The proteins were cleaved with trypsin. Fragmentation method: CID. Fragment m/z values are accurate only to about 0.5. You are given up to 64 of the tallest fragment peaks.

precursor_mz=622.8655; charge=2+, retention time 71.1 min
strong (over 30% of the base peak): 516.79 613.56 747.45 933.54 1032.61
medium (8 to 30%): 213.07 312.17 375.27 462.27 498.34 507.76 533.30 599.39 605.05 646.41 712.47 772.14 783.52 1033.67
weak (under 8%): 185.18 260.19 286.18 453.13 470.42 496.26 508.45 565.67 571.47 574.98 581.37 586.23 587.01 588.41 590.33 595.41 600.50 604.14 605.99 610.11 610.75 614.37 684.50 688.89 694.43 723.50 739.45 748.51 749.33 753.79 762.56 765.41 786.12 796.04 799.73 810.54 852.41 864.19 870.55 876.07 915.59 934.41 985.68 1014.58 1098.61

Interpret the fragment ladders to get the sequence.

The precursor, m/z 622.8655 with charge state 2+, has neutral mass 1243.716 Da.

The y ladder begins at 19.018 (water plus a proton) and is read from the C-terminus:
y2 260.19: +241.17 = possibly K/Q + L/I
y3 375.27: +115.08 = D
y4 462.27: +87.00 = S
y5 533.30: +71.03 = A
y6 646.41: +113.11 = L/I
y7 747.45: +101.04 = T
y8 933.54: +186.09 = W
y9 1032.61: +99.07 = V
The last y ion falls 212.11 short of MH+, which corresponds to possibly D + P, or L/I + V

Reading from the N-terminal end, the b series starts at a proton (1.007):
b2 213.07: +212.06 = possibly D + P, or L/I + V
b3 312.17: +99.10 = V
b4 498.34: +186.17 = W
b5 599.39: +101.05 = T
b6 712.47: +113.08 = L/I
b7 783.52: +71.05 = A
b8 870.55: +87.03 = S
b9 985.68: +115.13 = D
b10 1098.61: +112.93 = L/I
From the last b ion to the whole peptide (MH+, less water): 128.10 = K/Q

These steps get as far as [gap 212.06]VWTLASDL(K/Q), leaving the gaps open. L is written for L/I.

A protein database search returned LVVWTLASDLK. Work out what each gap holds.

LV weighs 212.152, for the gap of 212.06.
Total: 1243.718 Da calculated, 1243.716 Da from the precursor.

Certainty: 99%
What each peak is: 260.19 [y2], 375.27 [y3], 462.27 [y4], 533.30 [y5], 646.41 [y6], 747.45 [y7], 933.54 [y8], 1032.61 [y9], 516.79 [y9++], 213.07 [b2], 312.17 [b3], 498.34 [b4], 599.39 [b5], 712.47 [b6], 783.52 [b7], 870.55 [b8], 985.68 [b9], 1098.61 [b10], 915.59 [y8-H2O], 1014.58 [y9-H2O], 507.76 [y9-H2O++], 581.37 [b5-H2O], 694.43 [b6-H2O], 765.41 [b7-H2O], 185.18 [a2], 470.42 [a4], 684.50 [a6], 613.56 [prec-H2O++], 600.50 [b5 isotope], 748.51 [y7 isotope], 934.41 [y8 isotope], 1033.67 [y9 isotope]